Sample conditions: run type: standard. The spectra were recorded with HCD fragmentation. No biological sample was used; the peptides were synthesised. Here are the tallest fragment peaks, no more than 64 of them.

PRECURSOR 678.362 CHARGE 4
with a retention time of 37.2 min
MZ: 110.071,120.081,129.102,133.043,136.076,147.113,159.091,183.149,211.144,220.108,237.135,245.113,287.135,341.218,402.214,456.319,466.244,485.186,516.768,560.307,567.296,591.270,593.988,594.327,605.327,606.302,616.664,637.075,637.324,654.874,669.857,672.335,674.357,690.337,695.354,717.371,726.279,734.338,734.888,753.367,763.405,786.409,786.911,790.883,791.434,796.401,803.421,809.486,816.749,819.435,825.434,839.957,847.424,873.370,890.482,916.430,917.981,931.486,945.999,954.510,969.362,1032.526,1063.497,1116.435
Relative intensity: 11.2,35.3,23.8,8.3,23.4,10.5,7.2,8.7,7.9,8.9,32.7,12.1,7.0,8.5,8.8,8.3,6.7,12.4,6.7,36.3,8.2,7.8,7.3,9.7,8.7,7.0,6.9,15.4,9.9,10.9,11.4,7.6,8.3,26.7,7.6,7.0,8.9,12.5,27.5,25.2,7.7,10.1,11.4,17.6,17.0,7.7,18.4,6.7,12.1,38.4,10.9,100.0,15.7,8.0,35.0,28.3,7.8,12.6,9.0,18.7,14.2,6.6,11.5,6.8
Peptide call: VHPPC(cam)VLQTPLC(cam)SQRQPGAQPLVK
Probability: 0.99
Other possibilities: n/a
Modifications: carbamidomethylation on C5 and carbamidomethylation on C12; Formula: C118H196N36O33S2; Calculated mass: 2709.4207 Da; Backbone bonds with an ion: 12 of 23; Precursor neutral mass: 2709.419 Da; Residues the ladder does not order: V1-H2, P3-C5, S13-Q16, P17-Q20, P21-V23
Assignments: 839.957 = y15^2; 560.307 = y15^3; 890.482 = y16^2; 237.135 = b2; 734.888 = y13^2; 690.337 = b6; 129.102 = y1-18; 954.510 = y17^2; 803.421 = b7; 791.434 = y14^2; 931.486 = b8; 110.071 = H immonium; 654.874 = y12^2; 825.434 = y22^3; 147.113 = y1; 594.327 = y16^3 M+1; 945.999 = y17-17^2; 402.214 = b7^2; 183.149 = int PL-28; 341.218 = int VLQ; 133.043 = C(cam) immonium; 456.319 = y4; 567.296 = int PPC(cam)VL; 211.144 = int PL; 591.270 = b5; 672.335 = b6-18; 695.354 = int PPC(cam)VLQ; 593.988 = y16^3; 287.135 = b5-18^2; 516.768 = b9^2; 466.244 = b8^2; 809.486 = y8; 1032.526 = b9